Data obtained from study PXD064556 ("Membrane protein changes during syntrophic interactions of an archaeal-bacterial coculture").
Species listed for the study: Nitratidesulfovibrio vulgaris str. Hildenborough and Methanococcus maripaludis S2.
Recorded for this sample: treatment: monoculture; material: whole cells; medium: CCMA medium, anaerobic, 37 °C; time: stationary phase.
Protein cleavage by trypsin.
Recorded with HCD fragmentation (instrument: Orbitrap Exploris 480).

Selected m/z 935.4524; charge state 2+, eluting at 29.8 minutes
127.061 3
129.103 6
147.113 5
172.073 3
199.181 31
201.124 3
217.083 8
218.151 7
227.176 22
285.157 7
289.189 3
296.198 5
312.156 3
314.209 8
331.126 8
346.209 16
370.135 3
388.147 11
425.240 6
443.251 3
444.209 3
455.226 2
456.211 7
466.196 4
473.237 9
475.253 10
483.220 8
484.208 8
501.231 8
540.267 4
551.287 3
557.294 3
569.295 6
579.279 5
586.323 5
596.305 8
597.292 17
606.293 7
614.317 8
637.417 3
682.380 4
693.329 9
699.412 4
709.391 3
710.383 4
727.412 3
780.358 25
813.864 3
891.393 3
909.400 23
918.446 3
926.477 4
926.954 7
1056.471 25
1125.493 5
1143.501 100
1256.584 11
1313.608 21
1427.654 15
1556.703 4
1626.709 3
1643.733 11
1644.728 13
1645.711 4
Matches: {"ILSENGISFESSMEGAAK": "99%"}
PTMs: none
Chemical formula: C79H128N20O30S
Theoretical neutral mass: 1868.8826 Da
Precursor error: +4.1 ppm
Bond coverage: 16 of 17
Source protein: Succinate-CoA ligase (ADP-forming), beta chain (sucC, Q6LY86)
Residues: 337-354
Precursor neutral mass: 1868.890 Da
Order not fixed by the main ion series: none
Annotation: y1-H2O (129.103), y1 (147.113), internal NG (172.073), a2 (199.181), y2-NH3 (201.124), internal SE (217.083), y2 (218.151), b2 (227.176), internal NGI (285.157), y3 (289.189), b3-H2O (296.198), b3 (314.209), internal SEN (331.126), y4 (346.209), internal SENG (388.147), b4-H2O (425.240), b4 (443.251), internal LSEN (444.209), y5 (475.253), b5-NH3 (540.267), b5 (557.294), a6 (586.323), b6-H2O (596.305), b6-NH3 (597.292), y6 (606.293), b6 (614.317), y7 (693.329), b7-H2O (709.391), y8 (780.358), y9-H2O (891.393), y9 (909.400), y10 (1056.471), y11-H2O (1125.493), y11 (1143.501), y12 (1256.584), y13 (1313.608), y14 (1427.654), y15 (1556.703), y16-NH3 (1626.709), y16 (1643.733), y16 isotope (1644.728)